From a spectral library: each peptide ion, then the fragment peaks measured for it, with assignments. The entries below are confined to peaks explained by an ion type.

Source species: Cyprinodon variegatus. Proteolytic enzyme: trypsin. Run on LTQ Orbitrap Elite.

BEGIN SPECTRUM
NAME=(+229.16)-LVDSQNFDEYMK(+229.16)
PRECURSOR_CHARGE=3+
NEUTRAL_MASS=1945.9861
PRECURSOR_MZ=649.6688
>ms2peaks
(120.081,999) imm(F)
(136.076,295) imm(Y)
(230.170,821) intact tag
(315.260,121) a1
(343.254,361) b1
(376.276,921) y1
(442.323,378) b2
(507.316,914) y2
(557.350,874) b3
(644.383,594) b4
(652.306,126) y8^2+
(670.382,432) y3
(772.442,373) b5
(886.475,314) b6
(914.444,277) y5
END SPECTRUM
Probability: 99%

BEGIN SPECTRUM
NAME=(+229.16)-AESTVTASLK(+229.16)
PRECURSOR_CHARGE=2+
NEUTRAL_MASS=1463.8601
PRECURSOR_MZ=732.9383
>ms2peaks
(230.170,999) intact tag
(273.212,187) a1
(301.208,245) b1
(376.276,255) y1
(402.255,136) a2
(430.250,331) b2
(489.285,61) a3
(489.360,86) y2
(517.282,160) b3
(576.392,159) y3
(590.335,112) a4
(600.319,56) b4-H2O
(618.330,282) b4
(647.430,125) y4
(689.404,65) a5
(699.390,54) b5-H2O
(717.398,186) b5
(748.476,199) y5
(800.429,43) b6-H2O
(818.445,188) b6
(847.545,68) y6
(871.467,42) b7-H2O
(889.482,118) b7
(948.589,38) y7
(958.498,59) b8-H2O
(976.517,133) b8
(1035.619,84) y8
(1089.589,49) b9
(1464.865,592) prec
END SPECTRUM
Probability: 99%